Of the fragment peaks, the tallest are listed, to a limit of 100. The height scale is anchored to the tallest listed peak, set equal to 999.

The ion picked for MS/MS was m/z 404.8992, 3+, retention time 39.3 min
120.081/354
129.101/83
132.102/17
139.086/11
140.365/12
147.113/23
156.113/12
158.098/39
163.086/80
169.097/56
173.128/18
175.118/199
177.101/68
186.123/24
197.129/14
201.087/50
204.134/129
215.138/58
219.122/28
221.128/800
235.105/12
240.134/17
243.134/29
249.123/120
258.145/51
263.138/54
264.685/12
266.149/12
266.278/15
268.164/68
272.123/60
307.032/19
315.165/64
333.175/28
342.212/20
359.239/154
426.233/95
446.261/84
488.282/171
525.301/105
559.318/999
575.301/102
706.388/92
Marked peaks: 147.11 (y1), 204.13 (y2), 333.18 (y3), 446.26 (y4), 575.30 (y5), 258.15 (b2), 426.23 (b4), 525.30 (b5), 129.10 (y1-H2O), 186.12 (y2-H2O), 315.17 (y3-H2O), 240.13 (b2-H2O), 169.10 (b3-H2O²⁺)
Interpretation: KEPAVLELEGK 99%
Chemical formula: C54H93N13O18
Matched intensity: 19%
Bond coverage: 8 of 10
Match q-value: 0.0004
From protein: Adenylyl cyclase-associated protein 1 (CAP1, Q01518)
Location: 317-327
Neutral mass: 1211.676 Da

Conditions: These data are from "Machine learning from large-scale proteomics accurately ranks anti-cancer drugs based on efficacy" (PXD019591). The sample originates from Homo sapiens. Experimental condition: material: cancer cell line. The protease used was trypsin. Data were collected on Q Exactive Plus.